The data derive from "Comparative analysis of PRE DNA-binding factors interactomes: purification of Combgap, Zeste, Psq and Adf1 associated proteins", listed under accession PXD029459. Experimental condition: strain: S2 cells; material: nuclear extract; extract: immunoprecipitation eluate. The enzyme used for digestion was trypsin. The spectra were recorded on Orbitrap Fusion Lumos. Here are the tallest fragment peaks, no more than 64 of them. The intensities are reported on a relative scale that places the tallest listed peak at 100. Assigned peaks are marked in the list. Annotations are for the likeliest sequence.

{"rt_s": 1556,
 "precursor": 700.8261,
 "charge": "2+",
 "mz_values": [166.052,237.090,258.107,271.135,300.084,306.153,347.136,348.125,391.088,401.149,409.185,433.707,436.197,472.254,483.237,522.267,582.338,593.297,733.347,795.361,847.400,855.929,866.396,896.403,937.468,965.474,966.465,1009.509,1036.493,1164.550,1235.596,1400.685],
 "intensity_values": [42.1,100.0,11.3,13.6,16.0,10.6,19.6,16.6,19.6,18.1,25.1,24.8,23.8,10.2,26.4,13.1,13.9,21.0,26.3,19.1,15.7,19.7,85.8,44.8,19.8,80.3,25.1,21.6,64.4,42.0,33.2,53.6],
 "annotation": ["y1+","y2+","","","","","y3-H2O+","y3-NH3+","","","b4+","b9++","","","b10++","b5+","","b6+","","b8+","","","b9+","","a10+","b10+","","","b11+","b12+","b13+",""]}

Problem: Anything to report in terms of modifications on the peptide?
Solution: The answer is yes: oxidation on M14.

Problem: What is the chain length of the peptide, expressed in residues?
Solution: Its length is 14 residues.

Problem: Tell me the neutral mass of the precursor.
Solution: Neutral mass: 1399.638 Da; formula: (m/z − 1.00728) × 2.

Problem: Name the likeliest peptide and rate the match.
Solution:
  DHGVIASDAVAQAM(ox) | secure, 99%

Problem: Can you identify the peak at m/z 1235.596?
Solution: What appears at m/z 1235.596 is b13+, namely the first 13 residues (DHGVIASDAVAQA), charge 1+.